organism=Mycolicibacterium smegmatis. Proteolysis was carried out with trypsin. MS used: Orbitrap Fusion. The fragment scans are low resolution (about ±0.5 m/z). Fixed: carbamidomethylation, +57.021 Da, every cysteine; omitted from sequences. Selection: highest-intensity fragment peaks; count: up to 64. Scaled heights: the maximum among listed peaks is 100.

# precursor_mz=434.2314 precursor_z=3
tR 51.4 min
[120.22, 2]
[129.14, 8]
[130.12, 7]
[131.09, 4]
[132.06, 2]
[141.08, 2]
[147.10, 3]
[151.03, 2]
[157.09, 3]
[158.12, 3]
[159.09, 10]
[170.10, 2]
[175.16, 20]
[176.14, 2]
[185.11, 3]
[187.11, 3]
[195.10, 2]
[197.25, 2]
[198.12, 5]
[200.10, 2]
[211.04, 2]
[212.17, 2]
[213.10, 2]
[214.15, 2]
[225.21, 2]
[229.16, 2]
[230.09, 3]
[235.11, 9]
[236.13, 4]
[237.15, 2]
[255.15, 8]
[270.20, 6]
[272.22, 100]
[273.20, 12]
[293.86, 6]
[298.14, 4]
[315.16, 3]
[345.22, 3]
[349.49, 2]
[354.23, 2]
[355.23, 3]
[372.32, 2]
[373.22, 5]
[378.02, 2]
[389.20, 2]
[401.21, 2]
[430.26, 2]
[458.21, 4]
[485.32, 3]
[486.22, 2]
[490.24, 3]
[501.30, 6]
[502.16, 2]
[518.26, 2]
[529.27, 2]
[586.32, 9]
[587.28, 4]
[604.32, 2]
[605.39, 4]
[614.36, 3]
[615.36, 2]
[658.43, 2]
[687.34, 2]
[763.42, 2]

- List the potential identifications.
  KWWITGAADPR 99%

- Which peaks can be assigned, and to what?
  y2 = 272.22, y1 = 175.16, imm W = 159.09, y6 = 586.32, y2-17 = 255.15, y6^2 = 293.86, b3 = 501.30, y6+i = 587.28, b2-17 = 298.14, y4 = 458.21, b2 = 315.16, b4 = 614.36, y1-18 = 157.09, y5 = 529.27, b3+i = 502.16, y7 = 687.34

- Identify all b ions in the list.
  b2, b3 and b4.

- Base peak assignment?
  Ion: y2. m/z: 272.22. Corresponds to the last 2 residues (PR), charge 1+.

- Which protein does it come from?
  Acyl-CoA dehydrogenase (MSMEG_0102, A0QNN0), residues 168 to 178; number of other genes with the same peptide: 1.